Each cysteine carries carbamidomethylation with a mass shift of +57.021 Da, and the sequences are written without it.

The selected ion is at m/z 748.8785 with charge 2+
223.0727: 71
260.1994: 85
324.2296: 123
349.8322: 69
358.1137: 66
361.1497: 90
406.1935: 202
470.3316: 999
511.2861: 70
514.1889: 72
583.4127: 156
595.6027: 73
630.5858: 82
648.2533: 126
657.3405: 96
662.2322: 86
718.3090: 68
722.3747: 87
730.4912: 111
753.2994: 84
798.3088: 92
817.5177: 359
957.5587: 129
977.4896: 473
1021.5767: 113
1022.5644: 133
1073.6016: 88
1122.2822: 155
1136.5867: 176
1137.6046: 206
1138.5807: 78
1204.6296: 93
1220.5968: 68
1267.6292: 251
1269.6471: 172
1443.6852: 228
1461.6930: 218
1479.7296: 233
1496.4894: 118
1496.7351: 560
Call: TQMDGM(ox)SFLPILK, high, 99%
Modifications: oxidation on M6
Chemical formula: C66H109N15O20S2
Theoretical neutral mass: 1495.7415 Da
Precursor error: +0.7 ppm
Share of listed intensity explained: 45%
Protein's organism: Bos taurus
Observed mass: 1495.742 Da
Residues the ladder does not order: T1-Q2, G5-M6, P10-I11, L12-K13
Ion assignments:
y2	260.1994
y4	470.3316
y5	583.4127
y6	730.4912
y7	817.5177
y9	1021.5767
y9^2	511.2861
y10	1136.5867
y11	1267.6292
b3	361.1497
b6-H2O	662.2322
precursor	1496.7351

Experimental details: Species of origin: Bos taurus. The proteins underwent trypsin digestion. The instrument was timsTOF.